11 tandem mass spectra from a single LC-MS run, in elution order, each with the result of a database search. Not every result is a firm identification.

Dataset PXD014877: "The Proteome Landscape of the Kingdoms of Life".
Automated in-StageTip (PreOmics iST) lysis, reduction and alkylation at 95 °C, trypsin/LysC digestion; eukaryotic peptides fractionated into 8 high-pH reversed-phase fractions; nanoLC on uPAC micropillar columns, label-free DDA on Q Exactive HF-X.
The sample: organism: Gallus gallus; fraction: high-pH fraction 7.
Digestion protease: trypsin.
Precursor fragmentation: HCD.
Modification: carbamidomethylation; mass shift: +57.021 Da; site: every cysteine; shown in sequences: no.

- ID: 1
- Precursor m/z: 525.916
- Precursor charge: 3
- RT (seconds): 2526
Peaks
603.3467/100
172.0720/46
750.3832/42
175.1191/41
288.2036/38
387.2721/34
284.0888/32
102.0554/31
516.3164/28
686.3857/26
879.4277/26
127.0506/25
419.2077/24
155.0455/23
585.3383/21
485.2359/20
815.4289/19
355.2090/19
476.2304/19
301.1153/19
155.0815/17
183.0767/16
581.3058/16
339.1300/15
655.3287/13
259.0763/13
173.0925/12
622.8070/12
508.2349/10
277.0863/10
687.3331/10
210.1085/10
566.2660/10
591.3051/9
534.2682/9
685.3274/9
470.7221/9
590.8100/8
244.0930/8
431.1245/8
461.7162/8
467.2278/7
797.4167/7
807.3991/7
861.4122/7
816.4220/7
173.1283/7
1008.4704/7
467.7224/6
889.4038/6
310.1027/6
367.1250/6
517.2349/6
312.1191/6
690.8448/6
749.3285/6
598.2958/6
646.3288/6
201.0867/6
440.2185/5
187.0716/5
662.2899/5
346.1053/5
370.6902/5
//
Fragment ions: {"175.1191": "y1", "419.2077": "y3", "210.1085": "y3(2+)", "662.2899": "y6", "749.3285": "y7", "566.2660": "y10(2+)", "622.8070": "y11(2+)", "687.3331": "y12(2+)", "201.0867": "b2", "485.2359": "b9(2+)", "355.2090": "y3-CH4SO", "598.2958": "y6-CH4SO", "685.3274": "y7-CH4SO", "534.2682": "y10-CH4SO(2+)", "590.8100": "y11-CH4SO(2+)", "655.3287": "y12-CH4SO(2+)", "183.0767": "b2-H2O", "312.1191": "b3-H2O", "581.3058": "b5-H2O", "807.3991": "b7-H2O", "476.2304": "b9-H2O(2+)", "1008.4704": "b10-H2O", "102.0554": "a1", "173.0925": "a2", "244.0930": "int GGE"}
Potential peptides:
1. EAELRPESGGEPM[Oxidation]R as its M+2 isotope - 99%
Modified residues: oxidation on M13; Protein match: Alanyl-tRNA synthetase domain containing 1 (AARSD1, F1NC49); Location: 23-36; Organism: Gallus gallus

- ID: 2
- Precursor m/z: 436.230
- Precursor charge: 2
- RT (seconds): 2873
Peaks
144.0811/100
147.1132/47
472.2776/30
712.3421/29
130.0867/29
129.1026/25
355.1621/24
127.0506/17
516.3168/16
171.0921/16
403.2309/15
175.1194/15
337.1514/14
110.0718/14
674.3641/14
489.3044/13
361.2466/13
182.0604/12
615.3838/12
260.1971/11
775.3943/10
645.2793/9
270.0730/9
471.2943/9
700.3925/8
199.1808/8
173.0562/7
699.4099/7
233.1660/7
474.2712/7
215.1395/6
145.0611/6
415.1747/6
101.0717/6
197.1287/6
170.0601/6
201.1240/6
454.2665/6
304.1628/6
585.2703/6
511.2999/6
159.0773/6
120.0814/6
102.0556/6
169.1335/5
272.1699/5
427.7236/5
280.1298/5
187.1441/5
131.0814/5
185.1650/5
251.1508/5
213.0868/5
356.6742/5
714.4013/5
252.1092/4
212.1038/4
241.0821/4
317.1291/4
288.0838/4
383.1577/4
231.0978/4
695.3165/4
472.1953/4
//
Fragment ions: {"147.1132": "y1", "260.1971": "y2", "361.2466": "y3", "489.3044": "y4", "699.4099": "y6", "173.0562": "b2", "270.0730": "b3", "383.1577": "b4", "129.1026": "y1-H2O", "130.0867": "y1-NH3", "471.2943": "y4-H2O", "472.2776": "y4-NH3", "145.0611": "a2", "355.1621": "a4", "101.0717": "imm(Q)"}
Potential peptides:
1. GDD[Dehydrated]LQTIK - 80%
2. none of these - 20%

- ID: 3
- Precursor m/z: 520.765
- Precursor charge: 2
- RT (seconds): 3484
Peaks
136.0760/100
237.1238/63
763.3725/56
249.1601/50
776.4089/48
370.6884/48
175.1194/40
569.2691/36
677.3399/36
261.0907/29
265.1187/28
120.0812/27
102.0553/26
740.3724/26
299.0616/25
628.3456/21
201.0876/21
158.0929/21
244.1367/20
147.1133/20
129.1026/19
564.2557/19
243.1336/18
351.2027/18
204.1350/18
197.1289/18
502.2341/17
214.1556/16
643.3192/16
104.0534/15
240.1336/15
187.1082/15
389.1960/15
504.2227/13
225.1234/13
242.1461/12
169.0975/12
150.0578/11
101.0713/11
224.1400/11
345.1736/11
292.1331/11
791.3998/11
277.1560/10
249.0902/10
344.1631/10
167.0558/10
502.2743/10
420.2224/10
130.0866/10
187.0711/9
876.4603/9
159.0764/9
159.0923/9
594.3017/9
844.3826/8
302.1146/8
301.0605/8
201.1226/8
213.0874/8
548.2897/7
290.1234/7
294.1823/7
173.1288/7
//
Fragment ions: {"147.1133": "y1", "420.2224": "y3", "548.2897": "y4", "763.3725": "y6", "876.4603": "y7", "277.1560": "b2", "129.1026": "y1-H2O", "130.0866": "y1-NH3", "249.1601": "a2", "101.0713": "imm(Q)", "136.0760": "imm(Y)", "159.0923": "imm(W)"}
Potential peptides:
1. YLSQQWSK as its M+1 isotope - 75%
2. TYVLCTQR - 15%
The evidence is split between these peptides.

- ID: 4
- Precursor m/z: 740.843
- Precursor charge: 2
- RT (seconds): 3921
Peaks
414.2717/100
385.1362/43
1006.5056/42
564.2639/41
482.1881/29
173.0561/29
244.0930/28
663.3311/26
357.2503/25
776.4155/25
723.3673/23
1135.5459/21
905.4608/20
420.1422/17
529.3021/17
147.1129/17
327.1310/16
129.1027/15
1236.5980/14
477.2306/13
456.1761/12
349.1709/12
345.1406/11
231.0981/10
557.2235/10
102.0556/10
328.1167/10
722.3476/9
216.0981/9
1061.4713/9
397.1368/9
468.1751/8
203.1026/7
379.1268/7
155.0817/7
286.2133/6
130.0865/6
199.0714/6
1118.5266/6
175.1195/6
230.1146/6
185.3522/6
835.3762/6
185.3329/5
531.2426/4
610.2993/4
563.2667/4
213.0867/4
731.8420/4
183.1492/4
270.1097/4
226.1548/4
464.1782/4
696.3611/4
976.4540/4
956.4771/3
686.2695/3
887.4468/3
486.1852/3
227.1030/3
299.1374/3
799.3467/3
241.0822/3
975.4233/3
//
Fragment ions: {"147.1129": "y1", "349.1709": "y3", "477.2306": "y5", "564.2639": "y6", "663.3311": "y7", "776.4155": "y8", "905.4608": "y9", "1006.5056": "y10", "1135.5459": "y11", "1236.5980": "y12", "173.0561": "b2", "244.0930": "b3", "345.1406": "b4", "129.1027": "y1-H2O", "130.0865": "y1-NH3", "887.4468": "y9-H2O", "1118.5266": "y11-NH3", "327.1310": "b4-H2O", "456.1761": "b5-H2O", "557.2235": "b6-H2O", "686.2695": "b7-H2O", "799.3467": "b8-H2O", "216.0981": "a3", "203.1026": "int TE-CO", "213.0867": "int TE-H2O", "230.1146": "int GAT", "231.0981": "int TE", "102.0556": "imm(E)"}
Potential peptides:
1. DGATETELVSGASDK as its M+1 isotope - 99%
Modified residues: none; Protein match: Elongator complex protein 2 (ELP2, A0A8V0XTD3); Location: 69-83; Organism: Gallus gallus

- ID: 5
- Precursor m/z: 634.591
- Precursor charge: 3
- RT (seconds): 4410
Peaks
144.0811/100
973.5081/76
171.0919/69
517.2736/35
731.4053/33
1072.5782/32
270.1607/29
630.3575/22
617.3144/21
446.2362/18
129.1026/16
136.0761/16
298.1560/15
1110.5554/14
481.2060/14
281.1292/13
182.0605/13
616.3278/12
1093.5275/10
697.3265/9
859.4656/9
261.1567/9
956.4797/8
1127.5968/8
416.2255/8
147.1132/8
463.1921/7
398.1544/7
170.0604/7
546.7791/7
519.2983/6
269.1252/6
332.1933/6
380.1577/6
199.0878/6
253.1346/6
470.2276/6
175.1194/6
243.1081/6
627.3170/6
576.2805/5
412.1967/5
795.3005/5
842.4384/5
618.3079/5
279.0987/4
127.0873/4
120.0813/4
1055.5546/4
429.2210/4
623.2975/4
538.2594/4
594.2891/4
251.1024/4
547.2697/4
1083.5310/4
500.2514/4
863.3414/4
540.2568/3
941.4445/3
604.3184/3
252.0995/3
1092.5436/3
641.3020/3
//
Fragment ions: {"175.1194": "y1", "416.2255": "y4", "795.3005": "y7", "398.1544": "y7(2+)", "279.0987": "b2", "863.3414": "b7", "697.3265": "y7-H3PO4", "941.4445": "y9-H3PO4", "251.1024": "a2", "120.0813": "imm(F)", "136.0761": "imm(Y)"}
Potential peptides:
1. YDDPDKEPFPDS[Phospho]PGSR - 65%
2. none of these - 35%

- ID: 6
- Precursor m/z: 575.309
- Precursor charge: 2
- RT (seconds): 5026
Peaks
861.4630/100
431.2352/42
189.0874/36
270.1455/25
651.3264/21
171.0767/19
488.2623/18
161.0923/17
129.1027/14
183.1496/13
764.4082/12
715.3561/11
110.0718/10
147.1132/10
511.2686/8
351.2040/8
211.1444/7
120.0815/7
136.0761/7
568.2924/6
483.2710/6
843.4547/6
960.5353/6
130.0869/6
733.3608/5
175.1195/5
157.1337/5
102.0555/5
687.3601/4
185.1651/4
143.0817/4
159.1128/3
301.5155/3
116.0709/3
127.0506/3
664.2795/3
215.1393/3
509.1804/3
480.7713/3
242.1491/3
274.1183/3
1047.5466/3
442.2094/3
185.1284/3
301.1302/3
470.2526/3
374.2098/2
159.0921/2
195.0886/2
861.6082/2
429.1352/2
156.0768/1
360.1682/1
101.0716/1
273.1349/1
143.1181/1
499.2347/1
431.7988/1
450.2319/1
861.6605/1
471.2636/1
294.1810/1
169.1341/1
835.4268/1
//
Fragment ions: {"147.1132": "y1", "294.1810": "y2", "351.2040": "y3", "488.2623": "y4", "651.3264": "y5", "764.4082": "y6", "861.4630": "y7", "431.2352": "y7(2+)", "960.5353": "y8", "480.7713": "y8(2+)", "189.0874": "b2", "129.1027": "y1-H2O", "130.0869": "y1-NH3", "470.2526": "y4-H2O", "171.0767": "b2-H2O", "270.1455": "b3-H2O", "161.0923": "a2", "183.1496": "int PL-CO", "195.0886": "int HG", "211.1444": "int PL", "273.1349": "int YH-CO", "301.1302": "int YH", "374.2098": "int PLY", "511.2686": "int PLYH", "568.2924": "int PLYHG", "715.3561": "int PLYHGF", "110.0718": "imm(H)", "120.0815": "imm(F)", "136.0761": "imm(Y)"}
Potential peptides:
1. TSVPLYHGFK as its M+1 isotope - 99%
Modified residues: none; Protein match: Ubiquitin protein ligase E3 component n-recognin 4 (UBR4, A0A8V0ZKZ2); Location: 885-894; Organism: Gallus gallus

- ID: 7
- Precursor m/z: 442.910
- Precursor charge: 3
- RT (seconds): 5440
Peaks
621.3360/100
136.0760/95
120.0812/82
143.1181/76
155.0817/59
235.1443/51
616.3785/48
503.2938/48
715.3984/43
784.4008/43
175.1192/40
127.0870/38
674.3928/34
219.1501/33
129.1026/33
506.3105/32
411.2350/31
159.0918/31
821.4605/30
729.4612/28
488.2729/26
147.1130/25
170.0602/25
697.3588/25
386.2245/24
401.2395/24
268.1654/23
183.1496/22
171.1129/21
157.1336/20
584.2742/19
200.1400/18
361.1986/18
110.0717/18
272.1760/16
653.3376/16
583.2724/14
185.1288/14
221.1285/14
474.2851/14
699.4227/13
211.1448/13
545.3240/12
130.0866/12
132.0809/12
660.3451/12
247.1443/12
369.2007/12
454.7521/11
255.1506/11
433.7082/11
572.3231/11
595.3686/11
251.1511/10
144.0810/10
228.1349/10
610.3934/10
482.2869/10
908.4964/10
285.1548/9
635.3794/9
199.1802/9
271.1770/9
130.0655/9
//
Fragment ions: {"175.1192": "y1", "369.2007": "y3", "482.2869": "y4", "595.3686": "y5", "821.4605": "y7", "411.2350": "y7(2+)", "908.4964": "y8", "454.7521": "y8(2+)", "247.1443": "b2", "219.1501": "a2", "110.0717": "imm(H)", "120.0812": "imm(F)"}
Potential peptides:
1. VFATSPELLHGR - 90%
Modified residues: none; Protein match: RNA helicase (DHX34, A0A8V0XZB8); Location: 819-830; Organism: Gallus gallus

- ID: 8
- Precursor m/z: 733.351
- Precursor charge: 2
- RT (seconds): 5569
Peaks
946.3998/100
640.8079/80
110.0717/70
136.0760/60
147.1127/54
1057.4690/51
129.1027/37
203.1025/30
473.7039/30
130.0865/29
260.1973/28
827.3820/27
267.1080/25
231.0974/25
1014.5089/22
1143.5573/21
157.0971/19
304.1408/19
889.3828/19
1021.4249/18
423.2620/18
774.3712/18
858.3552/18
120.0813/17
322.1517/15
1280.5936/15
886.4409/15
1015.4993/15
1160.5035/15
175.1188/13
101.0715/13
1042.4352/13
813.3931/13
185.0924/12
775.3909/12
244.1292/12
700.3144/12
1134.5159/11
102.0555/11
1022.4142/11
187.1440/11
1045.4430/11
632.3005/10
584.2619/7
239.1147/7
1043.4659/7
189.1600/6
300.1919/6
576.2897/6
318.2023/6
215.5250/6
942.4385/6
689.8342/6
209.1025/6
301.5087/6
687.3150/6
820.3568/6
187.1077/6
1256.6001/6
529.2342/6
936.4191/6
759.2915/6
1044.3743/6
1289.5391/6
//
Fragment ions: {"147.1127": "y1", "260.1973": "y2", "423.2620": "y3", "886.4409": "y7", "1014.5089": "y8", "1143.5573": "y9", "1280.5936": "y10", "640.8079": "y10(2+)", "185.0924": "b2", "322.1517": "b3", "1042.4352": "b9", "129.1027": "y1-H2O", "130.0865": "y1-NH3", "632.3005": "y10-NH3(2+)", "304.1408": "b3-H2O", "157.0971": "a2", "239.1147": "int HE-CO", "267.1080": "int HE", "101.0715": "imm(Q)", "102.0555": "imm(E)", "110.0717": "imm(H)", "120.0813": "imm(F)", "136.0760": "imm(Y)"}
Potential peptides:
1. SPHEQGFCVYLK as its M+1 isotope - 99%
Modified residues: only the fixed ones

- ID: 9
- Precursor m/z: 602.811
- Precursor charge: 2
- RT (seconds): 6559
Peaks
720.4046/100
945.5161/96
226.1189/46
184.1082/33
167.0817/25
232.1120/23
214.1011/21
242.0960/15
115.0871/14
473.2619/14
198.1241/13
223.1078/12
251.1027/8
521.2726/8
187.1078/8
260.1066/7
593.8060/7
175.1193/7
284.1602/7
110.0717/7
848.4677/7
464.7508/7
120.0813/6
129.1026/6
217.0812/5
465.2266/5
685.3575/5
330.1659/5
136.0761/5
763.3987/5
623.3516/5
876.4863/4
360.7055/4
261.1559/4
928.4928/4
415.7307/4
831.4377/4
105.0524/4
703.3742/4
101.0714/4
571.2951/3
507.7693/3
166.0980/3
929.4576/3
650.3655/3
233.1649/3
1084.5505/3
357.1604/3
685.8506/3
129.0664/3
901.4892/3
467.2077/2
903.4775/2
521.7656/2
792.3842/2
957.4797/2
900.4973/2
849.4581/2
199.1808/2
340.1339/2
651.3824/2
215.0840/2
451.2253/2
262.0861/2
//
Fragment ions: {"175.1193": "y1", "623.3516": "y5", "720.4046": "y6", "360.7055": "y6(2+)", "848.4677": "y7", "945.5161": "y8", "473.2619": "y8(2+)", "260.1066": "b2", "357.1604": "b3", "703.3742": "y6-NH3", "831.4377": "y7-NH3", "415.7307": "y7-H2O(2+)", "928.4928": "y8-NH3", "464.7508": "y8-NH3(2+)", "242.0960": "b2-H2O", "340.1339": "b3-NH3", "467.2077": "b4-H2O", "101.0714": "a1", "232.1120": "a2", "593.8060": "parent-H2O(2+)", "198.1241": "int PQ-CO", "226.1189": "int PQ", "120.0813": "imm(F)"}
Potential peptides:
1. QMPQPSFTLR - 75%
2. QMPQPAYTLR - 25%
The evidence is split between these peptides.

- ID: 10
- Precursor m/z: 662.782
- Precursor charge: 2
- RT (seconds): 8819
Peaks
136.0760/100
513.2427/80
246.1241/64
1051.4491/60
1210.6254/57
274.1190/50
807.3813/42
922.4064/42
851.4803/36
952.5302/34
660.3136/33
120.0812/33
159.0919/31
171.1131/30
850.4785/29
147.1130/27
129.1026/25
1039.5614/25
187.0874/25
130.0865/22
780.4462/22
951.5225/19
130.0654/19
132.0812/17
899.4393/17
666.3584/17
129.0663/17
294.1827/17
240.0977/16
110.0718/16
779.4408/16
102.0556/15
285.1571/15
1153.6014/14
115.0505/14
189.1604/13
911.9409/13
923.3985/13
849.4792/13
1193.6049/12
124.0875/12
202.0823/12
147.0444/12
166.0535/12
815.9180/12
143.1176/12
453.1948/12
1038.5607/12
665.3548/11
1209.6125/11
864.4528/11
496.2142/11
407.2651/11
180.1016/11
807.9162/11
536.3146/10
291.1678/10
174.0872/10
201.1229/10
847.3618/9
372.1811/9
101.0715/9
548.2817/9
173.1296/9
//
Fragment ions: {"513.2427": "y5", "660.3136": "y6", "807.3813": "y7", "922.4064": "y8", "1051.4491": "y9", "274.1190": "b2", "496.2142": "y5-NH3", "453.1948": "y8-NH3(2+)", "246.1241": "a2", "102.0556": "imm(E)", "120.0812": "imm(F)", "159.0919": "imm(W)"}
Potential peptides:
1. SWEDFFPGSD[Dehydrated]R - 60%
2. SWEDFFPGS[Dehydrated]DR - 30%
Localization is not certain.
Protein match: PRA1 family protein 3 (ARL6IP5, Q5F433); Location: 10-20; Organism: Gallus gallus

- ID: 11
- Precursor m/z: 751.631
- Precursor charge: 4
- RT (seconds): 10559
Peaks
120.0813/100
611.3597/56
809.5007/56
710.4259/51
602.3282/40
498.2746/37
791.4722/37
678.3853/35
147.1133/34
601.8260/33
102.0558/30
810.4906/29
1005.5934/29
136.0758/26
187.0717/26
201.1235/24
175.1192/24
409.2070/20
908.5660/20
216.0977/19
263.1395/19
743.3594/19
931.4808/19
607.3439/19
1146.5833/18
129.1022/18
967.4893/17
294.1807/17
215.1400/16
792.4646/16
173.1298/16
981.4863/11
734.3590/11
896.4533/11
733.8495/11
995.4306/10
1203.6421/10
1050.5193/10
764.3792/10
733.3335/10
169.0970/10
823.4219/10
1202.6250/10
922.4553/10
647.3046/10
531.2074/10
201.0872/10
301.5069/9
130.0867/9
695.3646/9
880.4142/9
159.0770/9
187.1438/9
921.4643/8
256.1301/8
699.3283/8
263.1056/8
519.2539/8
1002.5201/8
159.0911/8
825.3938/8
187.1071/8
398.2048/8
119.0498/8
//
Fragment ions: {"147.1133": "y1", "294.1807": "y2", "498.2746": "y4", "611.3597": "y5", "710.4259": "y6", "809.5007": "y7", "908.5660": "y8", "931.4808": "y17(2+)", "1002.5201": "y19(2+)", "1202.6250": "y23(2+)", "159.0770": "b2", "256.1301": "b3", "398.2048": "b5", "129.1022": "y1-H2O", "130.0867": "y1-NH3", "792.4646": "y7-NH3", "695.3646": "b8-H2O", "102.0558": "imm(E)", "120.0813": "imm(F)"}
Potential peptides:
1. TGPAATTLTDAAAAETLVDSSEVVVIGFFK plus a sodium ion in place of a proton (+21.982 Da), site not determined - 40%
2. none of these - 60%